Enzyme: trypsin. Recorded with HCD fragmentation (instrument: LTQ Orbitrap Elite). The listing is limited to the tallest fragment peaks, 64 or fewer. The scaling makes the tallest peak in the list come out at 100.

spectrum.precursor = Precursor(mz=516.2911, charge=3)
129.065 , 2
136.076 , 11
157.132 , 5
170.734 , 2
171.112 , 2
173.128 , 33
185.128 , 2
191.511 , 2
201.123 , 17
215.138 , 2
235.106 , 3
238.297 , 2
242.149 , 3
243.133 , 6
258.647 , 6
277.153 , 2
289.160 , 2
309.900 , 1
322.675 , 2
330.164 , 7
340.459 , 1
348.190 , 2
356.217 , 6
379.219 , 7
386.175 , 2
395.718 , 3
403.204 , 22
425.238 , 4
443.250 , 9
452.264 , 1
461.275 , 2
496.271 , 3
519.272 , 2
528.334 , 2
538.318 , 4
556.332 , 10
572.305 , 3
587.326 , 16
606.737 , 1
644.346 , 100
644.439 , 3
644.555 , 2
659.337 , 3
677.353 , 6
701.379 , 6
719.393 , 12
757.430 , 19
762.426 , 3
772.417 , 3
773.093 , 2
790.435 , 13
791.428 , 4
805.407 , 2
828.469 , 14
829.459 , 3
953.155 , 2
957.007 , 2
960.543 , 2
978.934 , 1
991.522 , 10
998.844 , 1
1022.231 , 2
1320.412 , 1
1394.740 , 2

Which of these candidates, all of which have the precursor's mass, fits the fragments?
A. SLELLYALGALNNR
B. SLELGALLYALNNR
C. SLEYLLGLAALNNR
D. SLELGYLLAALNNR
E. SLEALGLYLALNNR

Result: A, SLELLYALGALNNR.

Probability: 99%
Fragment ions: [(129.065, "internal GA"), (136.076, "immonium Y"), (157.132, "internal AL-CO"), (171.112, "internal LG"), (173.128, "a(2)"), (185.128, "internal AL"), (201.123, "b(2)"), (215.138, "internal LE-CO"), (235.106, "internal YA"), (242.149, "internal ALG"), (243.133, "internal LE"), (258.647, "y(4)++"), (277.153, "internal LY"), (289.160, "y(2)"), (322.675, "y(6)++"), (330.164, "b(3)"), (348.190, "internal LYA"), (356.217, "internal LEL"), (379.219, "y(7)++"), (386.175, "y(3)-NH3"), (403.204, "y(3)"), (425.238, "b(4)-H2O"), (443.250, "b(4)"), (461.275, "internal LLYA"), (496.271, "y(9)++"), (528.334, "a(5)"), (538.318, "b(5)-H2O"), (556.332, "b(5)"), (587.326, "y(5)"), (644.346, "y(6)"), (701.379, "b(6)-H2O"), (719.393, "b(6)"), (757.430, "y(7)"), (772.417, "b(7)-H2O"), (790.435, "b(7)"), (828.469, "y(8)"), (960.543, "b(9)"), (991.522, "y(9)")]